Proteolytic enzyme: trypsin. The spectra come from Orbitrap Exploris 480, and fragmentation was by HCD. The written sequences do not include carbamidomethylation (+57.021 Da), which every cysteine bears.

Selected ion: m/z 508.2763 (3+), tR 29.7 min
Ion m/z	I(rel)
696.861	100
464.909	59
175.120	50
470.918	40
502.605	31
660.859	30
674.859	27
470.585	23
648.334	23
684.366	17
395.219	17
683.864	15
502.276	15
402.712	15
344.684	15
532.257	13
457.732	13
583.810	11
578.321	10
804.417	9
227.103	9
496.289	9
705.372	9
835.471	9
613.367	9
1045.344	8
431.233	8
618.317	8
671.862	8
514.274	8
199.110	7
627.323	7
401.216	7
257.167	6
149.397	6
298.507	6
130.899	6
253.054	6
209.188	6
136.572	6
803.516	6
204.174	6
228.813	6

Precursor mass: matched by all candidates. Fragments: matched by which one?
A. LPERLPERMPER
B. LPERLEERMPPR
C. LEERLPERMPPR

Selected: A, LPERLPERMPER. For the b and y ions, the match counts are 10 for A, 6 for B and 3 for C.

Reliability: firm, 99%
Fragment assignments:
* 175.120 = y1
* 199.110 = internal PE-28
* 227.103 = internal PE
* 344.684 = y5^2
* 395.219 = y9^3
* 401.216 = y3
* 457.732 = y7^2
* 470.585 = y11^3
* 470.918 = y11^3 isotope
* 496.289 = b4
* 502.276 = prec-18^3
* 502.605 = prec-17^3
* 514.274 = y8^2
* 532.257 = y4
* 583.810 = y9-17^2
* 648.334 = y10-17^2
* 674.859 = b11^2
* 696.861 = y11-17^2
* 705.372 = y11^2
* 835.471 = b7